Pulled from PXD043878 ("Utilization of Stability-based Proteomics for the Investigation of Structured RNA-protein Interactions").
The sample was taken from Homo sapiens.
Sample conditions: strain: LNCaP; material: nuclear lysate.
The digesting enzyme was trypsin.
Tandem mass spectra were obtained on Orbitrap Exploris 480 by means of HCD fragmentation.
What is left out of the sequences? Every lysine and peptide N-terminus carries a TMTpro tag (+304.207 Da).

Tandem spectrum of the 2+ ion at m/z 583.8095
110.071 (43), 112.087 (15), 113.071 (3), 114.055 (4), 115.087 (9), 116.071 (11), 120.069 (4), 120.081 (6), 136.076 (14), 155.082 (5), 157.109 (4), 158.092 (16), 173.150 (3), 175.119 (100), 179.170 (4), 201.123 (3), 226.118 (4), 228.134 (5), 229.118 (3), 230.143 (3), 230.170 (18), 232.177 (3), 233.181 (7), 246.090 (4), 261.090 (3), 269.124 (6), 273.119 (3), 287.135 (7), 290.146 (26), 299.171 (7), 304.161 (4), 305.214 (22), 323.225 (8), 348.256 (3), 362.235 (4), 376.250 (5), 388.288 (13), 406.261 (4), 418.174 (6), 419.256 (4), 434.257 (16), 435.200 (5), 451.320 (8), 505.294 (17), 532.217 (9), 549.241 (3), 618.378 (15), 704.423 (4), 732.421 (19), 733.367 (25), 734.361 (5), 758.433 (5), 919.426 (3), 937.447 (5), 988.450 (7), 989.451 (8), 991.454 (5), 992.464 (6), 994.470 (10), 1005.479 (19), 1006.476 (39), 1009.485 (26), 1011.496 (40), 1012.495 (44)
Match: EALNMER (0.99)
Modifications: only the fixed ones
Calculated monoisotopic mass: 1165.6086 Da
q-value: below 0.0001
Taxon: Homo sapiens
Neutral mass: 1165.604 Da
Identified fragments: 112.087 is Imm-R-NH3 | 157.109 is y1-H2O | 158.092 is y1-NH3 | 175.119 is y1 | 287.135 is y2-NH3 | 299.171 is ALN internal | 304.161 is y2 | 305.214 is whole tag | 406.261 is a1 | 418.174 is y3-NH3 | 434.257 is b1 | 435.200 is y3 | 505.294 is b2 | 532.217 is y4-NH3 | 549.241 is y4 | 618.378 is b3 | 704.423 is a4 | 732.421 is b4 | 733.367 is y6